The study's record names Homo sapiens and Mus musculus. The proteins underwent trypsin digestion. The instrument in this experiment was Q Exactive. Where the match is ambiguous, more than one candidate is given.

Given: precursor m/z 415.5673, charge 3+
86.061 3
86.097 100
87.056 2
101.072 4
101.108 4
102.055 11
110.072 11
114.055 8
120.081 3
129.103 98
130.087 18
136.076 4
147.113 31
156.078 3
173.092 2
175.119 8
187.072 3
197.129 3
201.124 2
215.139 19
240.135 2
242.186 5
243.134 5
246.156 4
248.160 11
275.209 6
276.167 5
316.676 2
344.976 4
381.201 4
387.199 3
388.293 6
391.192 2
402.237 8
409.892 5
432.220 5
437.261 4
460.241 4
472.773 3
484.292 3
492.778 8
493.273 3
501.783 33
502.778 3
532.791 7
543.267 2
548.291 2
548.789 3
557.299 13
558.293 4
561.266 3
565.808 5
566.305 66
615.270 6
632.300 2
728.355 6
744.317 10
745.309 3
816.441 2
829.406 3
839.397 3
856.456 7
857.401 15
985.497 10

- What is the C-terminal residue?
  Lysine, symbol K.

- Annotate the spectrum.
  imm L/I (86.10) | y1-H2O (129.10) | y9^2 (566.31) | y8^2 (501.78) | y1 (147.11) | a2 (215.14) | y1-NH3 (130.09) | b7 (857.40) | y9-H2O^2 (557.30) | imm E (102.06) | y8-H2O^2 (492.78) | b6 (728.36) | y2 (275.21) | y3 (388.29) | b2 (243.13) | precursor-NH3^3 (409.89) | internal-LK (242.19) | imm K (101.11) | y7^2 (437.26) | y8-NH3^2 (493.27) | b7-H2O (839.40) | a7 (829.41)

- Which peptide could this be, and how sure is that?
  LEEREAELKK
Match probability: 0.99

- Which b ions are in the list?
  b2, b6 and b7.

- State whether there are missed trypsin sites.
  2 left uncut: after R4 and K9.